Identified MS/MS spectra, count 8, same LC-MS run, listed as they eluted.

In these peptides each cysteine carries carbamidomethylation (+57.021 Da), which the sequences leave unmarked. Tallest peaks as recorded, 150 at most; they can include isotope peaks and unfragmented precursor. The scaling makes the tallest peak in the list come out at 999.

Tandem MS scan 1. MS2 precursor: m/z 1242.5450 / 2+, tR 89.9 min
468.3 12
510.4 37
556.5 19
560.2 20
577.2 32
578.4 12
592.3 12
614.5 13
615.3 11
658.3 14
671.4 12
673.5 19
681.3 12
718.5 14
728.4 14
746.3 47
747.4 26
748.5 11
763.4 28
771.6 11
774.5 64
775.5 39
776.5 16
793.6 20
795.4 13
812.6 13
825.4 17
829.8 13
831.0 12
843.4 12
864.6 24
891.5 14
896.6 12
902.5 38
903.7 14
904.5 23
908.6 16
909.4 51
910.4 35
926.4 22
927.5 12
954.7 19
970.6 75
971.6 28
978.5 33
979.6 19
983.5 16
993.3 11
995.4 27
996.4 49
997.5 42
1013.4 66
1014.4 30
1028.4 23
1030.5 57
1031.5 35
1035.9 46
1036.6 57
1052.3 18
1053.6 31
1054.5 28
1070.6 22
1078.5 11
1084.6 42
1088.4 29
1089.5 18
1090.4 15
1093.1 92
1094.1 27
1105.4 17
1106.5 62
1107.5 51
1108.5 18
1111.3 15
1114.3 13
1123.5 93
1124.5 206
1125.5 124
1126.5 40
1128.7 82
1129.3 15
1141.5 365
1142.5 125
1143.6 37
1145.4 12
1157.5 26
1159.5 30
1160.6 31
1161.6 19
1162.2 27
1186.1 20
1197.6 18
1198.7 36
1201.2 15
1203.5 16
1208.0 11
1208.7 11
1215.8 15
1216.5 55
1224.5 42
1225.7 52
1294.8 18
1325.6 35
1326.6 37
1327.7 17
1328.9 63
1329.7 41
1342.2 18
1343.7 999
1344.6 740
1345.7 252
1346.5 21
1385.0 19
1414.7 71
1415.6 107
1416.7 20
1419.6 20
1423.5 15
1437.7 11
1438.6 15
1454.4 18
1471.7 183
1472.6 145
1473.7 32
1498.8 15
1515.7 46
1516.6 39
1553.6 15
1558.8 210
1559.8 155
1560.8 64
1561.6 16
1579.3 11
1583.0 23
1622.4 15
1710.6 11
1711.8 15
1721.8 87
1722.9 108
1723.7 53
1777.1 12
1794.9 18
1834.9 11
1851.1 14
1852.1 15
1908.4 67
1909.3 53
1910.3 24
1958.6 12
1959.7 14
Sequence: DLANYGEYSGAPSEQQTYEYAK - firm, 99%
Fragment matches: 510.4 y4, 577.2 b5, 746.3 b7-NH3, 747.4 b7-NH3 iso1, 763.4 b7, 774.5 y6, 775.5 y6 iso1, 902.5 y7, 909.4 b8-NH3, 910.4 b8-NH3 iso1, 926.4 b8, 927.5 b8 iso1, 995.4 b9-H2O, 996.4 b9-NH3, 1013.4 b9, 1014.4 b9 iso1, 1030.5 y8, 1031.5 y8 iso1, 1053.6 b10-NH3, 1070.6 b10, 1093.1 y19++, 1123.5 b11-H2O, 1124.5 b11-NH3, 1125.5 b11-NH3 iso1, 1128.7 y20++, 1141.5 b11, 1159.5 y9, 1326.6 y11-NH3, 1327.7 y11-NH3 iso1, 1343.7 y11, 1344.6 y11 iso1, 1414.7 y12, 1471.7 y13, 1472.6 y13 iso1, 1558.8 y14, 1559.8 y14 iso1, 1721.8 y15, 1722.9 y15 iso1

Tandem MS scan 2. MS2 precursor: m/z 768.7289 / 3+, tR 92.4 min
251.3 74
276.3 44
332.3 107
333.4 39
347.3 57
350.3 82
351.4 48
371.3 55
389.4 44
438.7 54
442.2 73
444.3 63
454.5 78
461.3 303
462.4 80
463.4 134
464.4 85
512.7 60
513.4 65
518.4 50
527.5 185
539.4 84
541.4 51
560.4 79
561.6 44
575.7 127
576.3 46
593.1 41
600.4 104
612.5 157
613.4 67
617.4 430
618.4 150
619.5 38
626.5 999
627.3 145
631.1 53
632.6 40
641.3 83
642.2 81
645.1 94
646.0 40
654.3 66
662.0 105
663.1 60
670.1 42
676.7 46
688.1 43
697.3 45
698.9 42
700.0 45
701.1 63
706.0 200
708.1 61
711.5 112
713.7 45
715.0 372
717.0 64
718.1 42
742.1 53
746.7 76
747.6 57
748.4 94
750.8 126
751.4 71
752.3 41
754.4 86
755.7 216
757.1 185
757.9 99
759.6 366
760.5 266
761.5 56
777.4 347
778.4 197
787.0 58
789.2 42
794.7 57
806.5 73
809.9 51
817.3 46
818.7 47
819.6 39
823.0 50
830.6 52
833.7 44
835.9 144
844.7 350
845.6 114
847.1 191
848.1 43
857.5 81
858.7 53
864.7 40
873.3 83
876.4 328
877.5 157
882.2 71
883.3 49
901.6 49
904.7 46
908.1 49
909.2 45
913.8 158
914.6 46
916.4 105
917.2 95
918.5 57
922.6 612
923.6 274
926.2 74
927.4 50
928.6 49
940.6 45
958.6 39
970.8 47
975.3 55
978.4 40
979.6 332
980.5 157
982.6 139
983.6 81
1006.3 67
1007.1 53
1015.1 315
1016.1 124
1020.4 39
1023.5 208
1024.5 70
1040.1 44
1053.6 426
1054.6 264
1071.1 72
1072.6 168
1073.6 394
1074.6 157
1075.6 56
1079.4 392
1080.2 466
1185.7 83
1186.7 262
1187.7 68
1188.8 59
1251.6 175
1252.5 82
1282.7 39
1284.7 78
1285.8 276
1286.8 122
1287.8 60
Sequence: KVIISAPSADAPMFVCGVNAEK - firm, 99%
Fragment matches: 347.3 y3, 461.3 y4, 462.4 y4 iso1, 527.5 b11++, 541.4 b5, 560.4 y5, 575.7 b12++, 612.5 b6, 613.4 b6 iso1, 617.4 y6, 618.4 y6 iso1, 626.5 y11++, 641.3 b13++, 662.0 y12++, 706.0 b14-H2O++, 715.0 b14++, 777.4 y7, 778.4 y7 iso1, 844.7 b16++, 847.1 y16++, 873.3 b17++ or y17-H2O++, 876.4 y8, 877.5 y8 iso1, 922.6 b18++, 979.6 b19++, 982.6 b10 or y19++, 1015.1 b20++, 1023.5 y9, 1024.5 y9 iso1, 1053.6 b11, 1054.6 b11 iso1, 1079.4 b21++, 1251.6 y11, 1252.5 y11 iso1

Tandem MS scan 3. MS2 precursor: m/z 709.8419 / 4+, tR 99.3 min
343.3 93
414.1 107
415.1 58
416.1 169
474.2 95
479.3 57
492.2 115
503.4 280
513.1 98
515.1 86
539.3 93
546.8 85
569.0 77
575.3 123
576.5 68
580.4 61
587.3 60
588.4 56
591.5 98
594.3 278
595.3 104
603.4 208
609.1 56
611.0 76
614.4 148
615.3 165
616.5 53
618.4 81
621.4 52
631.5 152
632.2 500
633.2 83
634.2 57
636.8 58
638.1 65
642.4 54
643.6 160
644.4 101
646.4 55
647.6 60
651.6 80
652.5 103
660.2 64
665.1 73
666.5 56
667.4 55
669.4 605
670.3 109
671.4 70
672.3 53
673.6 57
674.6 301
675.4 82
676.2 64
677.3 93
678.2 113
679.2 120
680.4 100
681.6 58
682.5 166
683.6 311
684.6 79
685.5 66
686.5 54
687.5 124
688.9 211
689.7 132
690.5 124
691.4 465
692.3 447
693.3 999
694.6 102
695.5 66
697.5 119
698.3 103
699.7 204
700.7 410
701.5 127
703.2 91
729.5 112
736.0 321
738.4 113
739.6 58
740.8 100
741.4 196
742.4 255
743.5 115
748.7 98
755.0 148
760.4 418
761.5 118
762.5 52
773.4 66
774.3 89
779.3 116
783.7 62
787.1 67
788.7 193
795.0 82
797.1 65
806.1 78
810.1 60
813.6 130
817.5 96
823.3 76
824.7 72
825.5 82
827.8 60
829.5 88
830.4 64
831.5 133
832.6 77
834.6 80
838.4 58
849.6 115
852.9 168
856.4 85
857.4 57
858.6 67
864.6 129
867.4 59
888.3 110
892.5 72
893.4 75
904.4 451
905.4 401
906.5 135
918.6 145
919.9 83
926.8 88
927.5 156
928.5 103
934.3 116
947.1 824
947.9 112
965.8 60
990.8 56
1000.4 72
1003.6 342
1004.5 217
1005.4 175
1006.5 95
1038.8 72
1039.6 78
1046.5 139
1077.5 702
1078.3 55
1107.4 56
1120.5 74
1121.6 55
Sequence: FSHDSDPEVAHNAILAMGIAGAGTNNAR - firm, 99%
Fragment matches: 474.2 y4, 575.3 y5, 632.2 y6, 633.2 y6 iso1, 693.3 b20+++, 703.2 y7, 736.0 b22+++, 760.4 y8, 761.5 y8 iso1, 817.5 b15++, 831.5 y9, 832.6 y9 iso1, 852.9 b16++, 918.6 b17++, 947.1 b18++, 1003.6 b19++

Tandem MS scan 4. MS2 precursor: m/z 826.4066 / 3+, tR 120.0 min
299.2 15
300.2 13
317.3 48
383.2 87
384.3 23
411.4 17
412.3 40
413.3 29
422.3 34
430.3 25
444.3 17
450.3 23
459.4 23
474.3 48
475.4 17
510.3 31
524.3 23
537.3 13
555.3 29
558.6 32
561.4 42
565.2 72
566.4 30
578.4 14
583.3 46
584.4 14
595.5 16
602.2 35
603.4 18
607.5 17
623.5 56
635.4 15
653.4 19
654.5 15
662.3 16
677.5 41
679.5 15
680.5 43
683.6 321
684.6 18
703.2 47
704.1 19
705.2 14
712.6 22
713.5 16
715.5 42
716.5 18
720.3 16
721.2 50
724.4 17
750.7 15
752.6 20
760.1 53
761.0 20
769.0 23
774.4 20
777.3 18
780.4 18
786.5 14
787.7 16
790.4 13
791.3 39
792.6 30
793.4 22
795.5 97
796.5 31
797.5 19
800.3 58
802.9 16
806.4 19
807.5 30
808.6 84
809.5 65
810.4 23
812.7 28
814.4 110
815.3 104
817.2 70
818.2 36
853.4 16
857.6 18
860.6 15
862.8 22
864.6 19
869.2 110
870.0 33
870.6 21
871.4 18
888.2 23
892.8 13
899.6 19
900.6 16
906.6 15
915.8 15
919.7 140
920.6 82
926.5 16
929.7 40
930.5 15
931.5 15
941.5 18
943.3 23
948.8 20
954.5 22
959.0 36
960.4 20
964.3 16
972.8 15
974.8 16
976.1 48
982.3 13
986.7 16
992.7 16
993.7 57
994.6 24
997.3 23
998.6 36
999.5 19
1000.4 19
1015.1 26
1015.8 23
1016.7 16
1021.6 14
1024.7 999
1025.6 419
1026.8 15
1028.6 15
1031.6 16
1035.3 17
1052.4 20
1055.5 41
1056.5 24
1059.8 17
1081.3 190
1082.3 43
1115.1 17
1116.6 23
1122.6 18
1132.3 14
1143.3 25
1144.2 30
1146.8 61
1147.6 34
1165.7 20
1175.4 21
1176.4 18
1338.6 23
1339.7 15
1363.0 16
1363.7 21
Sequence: QGMLPLTFANPADYDKIQPSDR - firm, 99%
Fragment matches: 317.3 b3, 430.3 b4, 474.3 y4, 475.4 y4 iso1, 602.2 y5, 603.4 y5 iso1, 683.6 y18+++, 715.5 y6, 716.5 y6 iso1, 795.5 y14++, 869.2 y15++, 919.7 y16++, 976.1 y17++, 1024.7 y18++, 1055.5 b10-H2O, 1081.3 y19++

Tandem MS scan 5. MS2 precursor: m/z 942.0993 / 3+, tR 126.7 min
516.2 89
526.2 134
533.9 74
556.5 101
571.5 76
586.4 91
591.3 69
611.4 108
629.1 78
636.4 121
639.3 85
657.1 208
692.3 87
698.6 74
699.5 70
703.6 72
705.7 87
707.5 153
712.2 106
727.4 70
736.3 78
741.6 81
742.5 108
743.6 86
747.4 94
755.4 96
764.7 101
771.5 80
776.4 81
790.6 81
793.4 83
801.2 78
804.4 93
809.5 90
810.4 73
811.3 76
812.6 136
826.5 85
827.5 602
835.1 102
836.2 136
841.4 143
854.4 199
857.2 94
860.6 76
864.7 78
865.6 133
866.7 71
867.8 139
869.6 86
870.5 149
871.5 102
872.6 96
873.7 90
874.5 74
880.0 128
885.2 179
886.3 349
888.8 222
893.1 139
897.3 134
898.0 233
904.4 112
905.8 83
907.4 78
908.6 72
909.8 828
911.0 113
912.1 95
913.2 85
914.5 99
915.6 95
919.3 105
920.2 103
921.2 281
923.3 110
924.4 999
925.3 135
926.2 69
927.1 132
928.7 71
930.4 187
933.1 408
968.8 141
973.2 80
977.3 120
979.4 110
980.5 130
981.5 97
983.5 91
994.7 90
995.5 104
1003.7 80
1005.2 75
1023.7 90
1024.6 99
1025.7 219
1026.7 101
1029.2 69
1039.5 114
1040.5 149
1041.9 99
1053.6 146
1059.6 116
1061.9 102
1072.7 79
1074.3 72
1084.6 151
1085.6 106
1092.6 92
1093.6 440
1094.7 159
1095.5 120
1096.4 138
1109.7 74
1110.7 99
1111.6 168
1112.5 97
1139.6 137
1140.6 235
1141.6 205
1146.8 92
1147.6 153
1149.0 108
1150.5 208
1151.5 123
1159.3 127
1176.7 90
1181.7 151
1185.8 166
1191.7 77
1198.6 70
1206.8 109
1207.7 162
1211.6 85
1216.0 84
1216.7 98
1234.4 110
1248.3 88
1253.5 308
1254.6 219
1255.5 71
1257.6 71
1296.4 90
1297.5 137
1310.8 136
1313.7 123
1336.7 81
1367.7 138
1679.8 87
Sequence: [Gln->pyro-Glu]-QSGAQAIHPGYGFLSENTEFAELCSK - firm, 99%
Fragment matches: 526.2 b6, 636.4 y5, 639.3 b7, 707.5 y6, 776.4 b8, 827.5 y22-H2O+++, 854.4 y7, 930.4 b10, 983.5 y8, 1059.6 b20++, 1084.6 y9 or y19-H2O++, 1093.6 y19++ or b11, 1185.8 y21++, 1198.6 y10, 1216.0 b23++, 1297.5 b13, 1313.7 y24++

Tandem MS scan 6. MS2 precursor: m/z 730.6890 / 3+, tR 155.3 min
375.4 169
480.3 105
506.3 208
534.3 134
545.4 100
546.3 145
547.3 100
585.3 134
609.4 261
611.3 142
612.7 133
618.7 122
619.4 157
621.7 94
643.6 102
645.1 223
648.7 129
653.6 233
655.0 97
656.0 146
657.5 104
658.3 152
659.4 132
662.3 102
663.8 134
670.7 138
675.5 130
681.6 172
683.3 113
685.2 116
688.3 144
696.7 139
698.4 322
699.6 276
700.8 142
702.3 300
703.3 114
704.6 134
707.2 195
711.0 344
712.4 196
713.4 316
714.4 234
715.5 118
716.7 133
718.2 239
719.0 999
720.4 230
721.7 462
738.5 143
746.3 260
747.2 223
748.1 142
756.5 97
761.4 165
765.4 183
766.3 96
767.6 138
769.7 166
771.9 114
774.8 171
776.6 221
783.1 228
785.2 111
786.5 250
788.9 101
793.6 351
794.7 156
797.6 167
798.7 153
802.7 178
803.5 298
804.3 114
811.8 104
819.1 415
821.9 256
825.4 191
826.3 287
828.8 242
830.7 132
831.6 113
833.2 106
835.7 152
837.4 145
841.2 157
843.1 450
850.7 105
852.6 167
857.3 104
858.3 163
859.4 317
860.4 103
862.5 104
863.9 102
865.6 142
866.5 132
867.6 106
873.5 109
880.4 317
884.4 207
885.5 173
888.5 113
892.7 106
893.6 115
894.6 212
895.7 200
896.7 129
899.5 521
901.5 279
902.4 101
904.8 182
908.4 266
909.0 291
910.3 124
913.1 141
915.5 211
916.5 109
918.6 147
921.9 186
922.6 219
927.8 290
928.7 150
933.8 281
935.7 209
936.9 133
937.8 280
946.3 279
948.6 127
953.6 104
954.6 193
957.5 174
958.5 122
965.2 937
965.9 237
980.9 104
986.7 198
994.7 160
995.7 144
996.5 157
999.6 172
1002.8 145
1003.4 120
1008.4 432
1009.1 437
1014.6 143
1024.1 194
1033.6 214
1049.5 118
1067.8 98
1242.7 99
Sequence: AEVADVANAILDGADCVMLSR - firm, 99%
Fragment matches: 375.4 y3, 506.3 y4, 585.3 b6, 675.5 y12++, 711.0 y13++, 713.4 b15++, 765.4 y6, 766.3 y6 iso1, 793.6 b16++, 803.5 y15++, 843.1 b17++, 880.4 y7, 899.5 b18-H2O++, 965.2 b19++, 1008.4 y9

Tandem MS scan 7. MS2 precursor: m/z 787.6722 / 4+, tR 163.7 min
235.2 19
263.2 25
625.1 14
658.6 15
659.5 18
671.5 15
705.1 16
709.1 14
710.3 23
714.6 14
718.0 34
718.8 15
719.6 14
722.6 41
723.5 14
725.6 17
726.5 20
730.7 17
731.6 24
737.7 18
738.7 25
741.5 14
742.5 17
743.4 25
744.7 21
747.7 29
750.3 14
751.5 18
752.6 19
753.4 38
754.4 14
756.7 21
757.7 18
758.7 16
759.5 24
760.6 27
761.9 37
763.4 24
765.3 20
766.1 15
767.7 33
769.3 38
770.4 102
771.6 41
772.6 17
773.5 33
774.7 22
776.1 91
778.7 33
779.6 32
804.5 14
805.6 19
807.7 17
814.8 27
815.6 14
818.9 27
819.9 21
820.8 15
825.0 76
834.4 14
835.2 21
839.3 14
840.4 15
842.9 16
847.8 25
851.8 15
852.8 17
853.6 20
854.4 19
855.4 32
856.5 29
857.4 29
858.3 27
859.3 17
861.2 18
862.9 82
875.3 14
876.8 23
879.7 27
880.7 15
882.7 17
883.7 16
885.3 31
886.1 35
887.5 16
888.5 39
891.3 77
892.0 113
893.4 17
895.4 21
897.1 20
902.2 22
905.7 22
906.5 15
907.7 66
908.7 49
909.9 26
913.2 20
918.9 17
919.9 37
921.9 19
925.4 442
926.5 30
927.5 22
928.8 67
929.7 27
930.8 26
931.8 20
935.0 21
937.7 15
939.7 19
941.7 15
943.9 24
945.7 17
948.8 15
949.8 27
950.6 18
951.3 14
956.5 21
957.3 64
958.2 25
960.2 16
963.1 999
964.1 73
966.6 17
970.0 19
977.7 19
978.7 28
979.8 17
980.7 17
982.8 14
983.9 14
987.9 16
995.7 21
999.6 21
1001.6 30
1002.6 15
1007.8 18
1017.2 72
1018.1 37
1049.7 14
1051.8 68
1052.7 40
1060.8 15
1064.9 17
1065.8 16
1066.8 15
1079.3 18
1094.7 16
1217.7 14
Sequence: VYITSLETLDNGKPYHVAFNADLNLVIK - good, 90%
Fragment matches: 263.2 b2, 999.6 y9

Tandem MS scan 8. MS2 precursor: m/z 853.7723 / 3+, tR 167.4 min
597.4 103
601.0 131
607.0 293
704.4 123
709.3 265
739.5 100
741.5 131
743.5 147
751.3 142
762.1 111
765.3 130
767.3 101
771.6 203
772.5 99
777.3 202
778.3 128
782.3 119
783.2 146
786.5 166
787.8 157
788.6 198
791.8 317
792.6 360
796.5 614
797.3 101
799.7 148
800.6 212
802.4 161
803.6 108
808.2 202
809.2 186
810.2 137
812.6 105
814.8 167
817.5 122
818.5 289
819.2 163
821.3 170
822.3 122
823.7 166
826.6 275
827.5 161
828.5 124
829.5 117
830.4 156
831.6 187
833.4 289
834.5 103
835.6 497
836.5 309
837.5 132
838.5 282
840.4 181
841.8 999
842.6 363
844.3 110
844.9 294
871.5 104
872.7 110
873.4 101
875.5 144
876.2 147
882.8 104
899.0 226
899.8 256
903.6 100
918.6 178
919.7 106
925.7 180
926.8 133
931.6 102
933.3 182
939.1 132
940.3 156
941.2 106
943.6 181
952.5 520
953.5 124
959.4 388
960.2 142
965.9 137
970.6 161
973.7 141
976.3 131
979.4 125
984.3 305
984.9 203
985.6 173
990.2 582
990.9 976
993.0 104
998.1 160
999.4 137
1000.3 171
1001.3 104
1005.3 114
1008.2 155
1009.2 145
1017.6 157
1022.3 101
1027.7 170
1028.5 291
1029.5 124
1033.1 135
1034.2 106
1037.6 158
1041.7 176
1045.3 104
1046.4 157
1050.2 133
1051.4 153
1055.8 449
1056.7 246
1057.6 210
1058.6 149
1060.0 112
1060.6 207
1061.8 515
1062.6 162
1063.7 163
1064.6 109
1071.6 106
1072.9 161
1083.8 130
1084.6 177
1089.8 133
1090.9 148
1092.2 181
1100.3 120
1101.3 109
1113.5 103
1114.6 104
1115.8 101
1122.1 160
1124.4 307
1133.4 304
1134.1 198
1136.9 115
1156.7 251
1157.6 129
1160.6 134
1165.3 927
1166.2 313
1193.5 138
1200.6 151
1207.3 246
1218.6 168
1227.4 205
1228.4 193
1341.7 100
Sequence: DKESIGTVIGIDLGTTYSCVGVFK - firm, 99%
Fragment matches: 709.3 y6, 796.5 y7, 830.4 b8, 959.4 y8, 960.2 y8 iso1, 1055.8 b20++, 1060.6 y9, 1113.5 b11, 1133.4 b22++, 1207.3 b23++, 1218.6 y11, 1341.7 b13

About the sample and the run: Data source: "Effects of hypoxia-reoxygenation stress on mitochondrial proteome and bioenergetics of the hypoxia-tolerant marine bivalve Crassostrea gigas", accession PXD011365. Sampled organism(s): Magallana gigas. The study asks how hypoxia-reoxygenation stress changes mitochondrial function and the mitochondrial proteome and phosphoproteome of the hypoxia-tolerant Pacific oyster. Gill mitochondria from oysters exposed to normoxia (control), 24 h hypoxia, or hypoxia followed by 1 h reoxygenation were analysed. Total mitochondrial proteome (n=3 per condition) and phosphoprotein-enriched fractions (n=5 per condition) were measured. Conditions of this sample: material: gill mitochondria; extract: phosphoprotein-enriched mitochondrial proteins. The proteins underwent trypsin digestion. Precursor fragmentation: CID. Low-resolution MS/MS; allow 0.5 m/z on fragment masses.